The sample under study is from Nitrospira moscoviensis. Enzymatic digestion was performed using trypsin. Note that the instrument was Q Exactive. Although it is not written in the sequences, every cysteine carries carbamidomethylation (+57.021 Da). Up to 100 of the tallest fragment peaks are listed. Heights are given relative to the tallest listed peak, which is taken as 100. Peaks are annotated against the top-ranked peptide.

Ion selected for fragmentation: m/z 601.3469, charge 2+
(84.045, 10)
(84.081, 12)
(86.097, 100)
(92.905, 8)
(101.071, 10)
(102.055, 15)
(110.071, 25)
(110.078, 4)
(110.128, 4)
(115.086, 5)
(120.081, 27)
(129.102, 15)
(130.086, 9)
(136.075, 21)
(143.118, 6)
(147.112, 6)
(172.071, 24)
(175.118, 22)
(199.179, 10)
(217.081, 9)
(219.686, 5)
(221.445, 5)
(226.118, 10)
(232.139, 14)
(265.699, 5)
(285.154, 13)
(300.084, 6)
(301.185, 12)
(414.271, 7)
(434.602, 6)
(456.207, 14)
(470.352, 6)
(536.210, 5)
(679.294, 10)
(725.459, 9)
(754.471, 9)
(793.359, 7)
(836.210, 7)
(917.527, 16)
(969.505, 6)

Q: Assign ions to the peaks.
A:
y(1) +K 147.112
y(3) +GP 301.185
y(4) +I 414.271
y(8) 754.471
y(9) +Y 917.527
b(2) +NG 172.071
b(3) +L 285.154
y(1)-H2O 129.102
y(1)-NH3 130.086
imm(K-NH3) 84.081
imm(L/I) 86.097
imm(Y) 136.075

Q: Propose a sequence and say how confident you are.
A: NGLYGALVIGPK
Confidence: confident, 99%
Alternatives: n/a

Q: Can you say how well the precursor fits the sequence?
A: The m/z calculates to 601.3506, so the error is -6.2 ppm.

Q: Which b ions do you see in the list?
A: b2 and b3.

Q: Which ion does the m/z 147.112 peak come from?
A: The ion y(1) accounts for m/z 147.112: the last residue (K), charge 1+.

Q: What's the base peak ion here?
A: The ion imm(L/I) gives the peak at m/z 86.097; it corresponds to the immonium ion of leucine or isoleucine.